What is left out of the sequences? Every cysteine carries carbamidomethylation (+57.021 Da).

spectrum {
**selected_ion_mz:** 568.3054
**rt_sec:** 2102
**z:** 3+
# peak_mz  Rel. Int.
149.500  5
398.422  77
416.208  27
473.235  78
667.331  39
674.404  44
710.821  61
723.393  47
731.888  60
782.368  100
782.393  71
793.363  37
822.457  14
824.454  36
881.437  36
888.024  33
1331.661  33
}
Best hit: CVRPPLVVDDITYR [fairly confident]
Modifications: only the fixed ones
Theoretical neutral mass: 1701.8872 Da
Error: +4.2 ppm
Intensity explained: 33%
Cleavages seen: 5 of 13
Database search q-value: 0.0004
Measured neutral mass: 1701.894 Da
Order taken from the database: C1-R3, P4-L6, D10-R14
Matched peaks:
y6 782.368
b6 723.393
y5 667.331
y7 881.437
b3 416.208
b7 822.457

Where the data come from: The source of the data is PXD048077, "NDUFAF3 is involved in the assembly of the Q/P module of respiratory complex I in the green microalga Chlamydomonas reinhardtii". Species: Chlamydomonas reinhardtii. Sample conditions: material: purified mitochondria; extract: immunoprecipitation eluate. Protein digestion was performed with trypsin. Instrument of acquisition: Q Exactive.